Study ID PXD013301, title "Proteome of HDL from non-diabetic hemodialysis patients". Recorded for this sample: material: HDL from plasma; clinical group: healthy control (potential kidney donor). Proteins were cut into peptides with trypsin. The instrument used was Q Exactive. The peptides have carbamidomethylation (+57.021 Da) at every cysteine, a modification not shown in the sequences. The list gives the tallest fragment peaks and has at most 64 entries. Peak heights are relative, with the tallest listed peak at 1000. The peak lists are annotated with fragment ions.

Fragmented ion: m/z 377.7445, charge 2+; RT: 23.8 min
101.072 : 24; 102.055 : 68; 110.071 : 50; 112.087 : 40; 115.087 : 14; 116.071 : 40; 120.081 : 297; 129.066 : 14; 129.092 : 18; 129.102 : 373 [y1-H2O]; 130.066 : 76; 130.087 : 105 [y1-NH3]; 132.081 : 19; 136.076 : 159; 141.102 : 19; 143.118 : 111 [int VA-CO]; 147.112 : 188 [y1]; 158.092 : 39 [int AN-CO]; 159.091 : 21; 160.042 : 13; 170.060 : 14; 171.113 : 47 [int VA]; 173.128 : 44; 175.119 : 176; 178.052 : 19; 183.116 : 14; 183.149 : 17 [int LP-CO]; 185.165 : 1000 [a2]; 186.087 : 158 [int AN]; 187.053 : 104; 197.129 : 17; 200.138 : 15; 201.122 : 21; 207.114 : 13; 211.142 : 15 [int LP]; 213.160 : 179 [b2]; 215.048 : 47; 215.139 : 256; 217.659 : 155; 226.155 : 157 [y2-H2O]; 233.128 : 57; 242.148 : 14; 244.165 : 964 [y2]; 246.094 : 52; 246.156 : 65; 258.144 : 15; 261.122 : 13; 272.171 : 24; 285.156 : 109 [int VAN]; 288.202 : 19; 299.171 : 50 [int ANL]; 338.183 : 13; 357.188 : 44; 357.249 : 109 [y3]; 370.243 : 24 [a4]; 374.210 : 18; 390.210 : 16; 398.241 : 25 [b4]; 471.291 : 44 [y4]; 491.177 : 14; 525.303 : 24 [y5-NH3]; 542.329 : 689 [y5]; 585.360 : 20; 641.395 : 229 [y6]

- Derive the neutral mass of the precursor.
  753.474 Da, calculated as (m/z − 1.00728) × 2.

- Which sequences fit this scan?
  LVANLPK 99%

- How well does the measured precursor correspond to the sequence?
  Calculation gives m/z 377.7447, hence an error of -0.6 ppm.

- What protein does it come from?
  Kit ligand (KITLG, P21583), residues 43 to 49.

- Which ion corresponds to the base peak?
  At m/z 185.165 the ion is a2, which denotes the first 2 residues (LV), charge 1+, minus CO.

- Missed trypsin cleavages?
  Count: 0.